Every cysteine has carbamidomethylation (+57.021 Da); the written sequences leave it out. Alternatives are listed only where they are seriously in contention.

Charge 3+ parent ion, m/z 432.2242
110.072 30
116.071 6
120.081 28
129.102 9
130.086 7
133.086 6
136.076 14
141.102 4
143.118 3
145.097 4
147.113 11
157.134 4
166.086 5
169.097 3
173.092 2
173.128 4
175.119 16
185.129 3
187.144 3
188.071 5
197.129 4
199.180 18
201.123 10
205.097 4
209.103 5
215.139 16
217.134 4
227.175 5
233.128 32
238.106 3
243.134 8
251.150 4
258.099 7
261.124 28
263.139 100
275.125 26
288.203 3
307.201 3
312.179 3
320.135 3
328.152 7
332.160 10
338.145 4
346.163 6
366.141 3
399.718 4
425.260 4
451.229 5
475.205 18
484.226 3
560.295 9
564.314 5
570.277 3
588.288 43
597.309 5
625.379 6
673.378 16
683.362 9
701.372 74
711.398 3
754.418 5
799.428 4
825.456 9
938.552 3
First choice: HHAELLPYAPF
Confidence in the match: 0.99
Not ruled out: n/a
Formula: C63H87N15O15
Error: +0.1 ppm
Share of listed intensity explained: 75%
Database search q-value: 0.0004
Protein match: LOW QUALITY PROTEIN: exocyst complex component 1 (LOC126912935, A0A9R0ECI3)
Taxon: Spodoptera frugiperda
Precursor neutral mass: 1293.651 Da
Order not shown by the fragments: Y8-A9
Labelled peaks:
166.086	y1
263.139	y2
275.125	b2
346.163	b3
475.205	b4
238.106	b4(2+)
588.288	b5
701.372	b6
399.718	b7(2+)
328.152	b3-H2O
570.277	b5-H2O
683.362	b6-H2O
560.295	a5
673.378	a6
141.102	int. AP-CO
169.097	int. AP
199.180	int. LL-CO
209.103	int. HA
215.139	int. EL-CO
227.175	int. LL
233.128	int. PY-CO
243.134	int. EL
261.124	int. PY
320.135	int. HAE-H2O
332.160	int. PYA
338.145	int. HAE
451.229	int. HAEL
110.072	immonium H
120.081	immonium F
136.076	immonium Y

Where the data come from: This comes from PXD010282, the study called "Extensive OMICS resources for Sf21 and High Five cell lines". Species listed for the study: Spodoptera frugiperda and Trichoplusia ni. Sample details: strain: Sf21; material: cells; extract: tryptic peptides, high pH reversed-phase prefractionated; method: MaxQuant Andromeda peak list, HCD FTMS. The protease here was trypsin. The software merged each recognised isotope cluster into one peak at charge 1.